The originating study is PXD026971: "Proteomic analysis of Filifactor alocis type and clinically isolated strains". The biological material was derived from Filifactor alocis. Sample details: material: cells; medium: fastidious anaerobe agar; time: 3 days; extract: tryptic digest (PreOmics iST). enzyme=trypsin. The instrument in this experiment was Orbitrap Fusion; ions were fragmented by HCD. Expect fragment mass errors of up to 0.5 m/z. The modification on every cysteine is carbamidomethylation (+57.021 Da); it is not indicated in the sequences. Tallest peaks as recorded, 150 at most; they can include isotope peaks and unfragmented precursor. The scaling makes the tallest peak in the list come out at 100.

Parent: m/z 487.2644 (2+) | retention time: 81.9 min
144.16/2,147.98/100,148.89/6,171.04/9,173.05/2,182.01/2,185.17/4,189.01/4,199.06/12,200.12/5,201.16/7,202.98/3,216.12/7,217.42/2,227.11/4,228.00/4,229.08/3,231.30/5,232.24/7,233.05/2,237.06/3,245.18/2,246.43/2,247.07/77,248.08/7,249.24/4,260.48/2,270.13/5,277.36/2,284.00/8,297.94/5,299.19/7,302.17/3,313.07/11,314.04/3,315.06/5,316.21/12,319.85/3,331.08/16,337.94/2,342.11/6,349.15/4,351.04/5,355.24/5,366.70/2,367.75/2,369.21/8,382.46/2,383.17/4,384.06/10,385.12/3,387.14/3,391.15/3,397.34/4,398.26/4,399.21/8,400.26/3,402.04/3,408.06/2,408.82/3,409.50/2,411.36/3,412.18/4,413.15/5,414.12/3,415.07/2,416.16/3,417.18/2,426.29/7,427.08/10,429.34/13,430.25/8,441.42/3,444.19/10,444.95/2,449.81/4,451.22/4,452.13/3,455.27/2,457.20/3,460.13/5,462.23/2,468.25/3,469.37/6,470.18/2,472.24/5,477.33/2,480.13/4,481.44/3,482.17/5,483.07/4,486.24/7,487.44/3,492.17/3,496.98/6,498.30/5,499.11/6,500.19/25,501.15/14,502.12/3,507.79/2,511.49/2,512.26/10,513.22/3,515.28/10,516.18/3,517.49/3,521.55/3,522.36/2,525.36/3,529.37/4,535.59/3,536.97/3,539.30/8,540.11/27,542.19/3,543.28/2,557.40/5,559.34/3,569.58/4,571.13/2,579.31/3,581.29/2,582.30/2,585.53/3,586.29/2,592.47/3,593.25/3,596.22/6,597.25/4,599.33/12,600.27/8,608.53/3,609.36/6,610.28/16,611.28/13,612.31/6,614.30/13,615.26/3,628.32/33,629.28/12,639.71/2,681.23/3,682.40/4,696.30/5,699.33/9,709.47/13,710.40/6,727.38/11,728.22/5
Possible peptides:
1. QSDILAVVE [99%]
Molecular formula: C42H72N10O16 | Calculated monoisotopic mass: 972.5128 Da | Explained intensity: 36% | Bond coverage: 6 of 8 | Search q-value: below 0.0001 | Precursor neutral mass: 972.514 Da | Stretches of unproven order: Q1-S2, L5-A6
Peak assignments:
- 147.98: y1
- 247.07: y2
- 628.32: b6
- 610.28: b6-H2O
- 331.08: b3
- 199.06: b2-NH3
- 629.28: b6 isotope
- 727.38: b7
- 313.07: b3-H2O
- 427.08: b4-NH3
- 444.19: b4
- 512.26: y5-H2O
- 399.21: y4-H2O
- 539.30: b5-H2O
- 216.12: b2
- 728.22: b7 isotope
- 400.26: y4-H2O isotope
- 513.22: y5-H2O isotope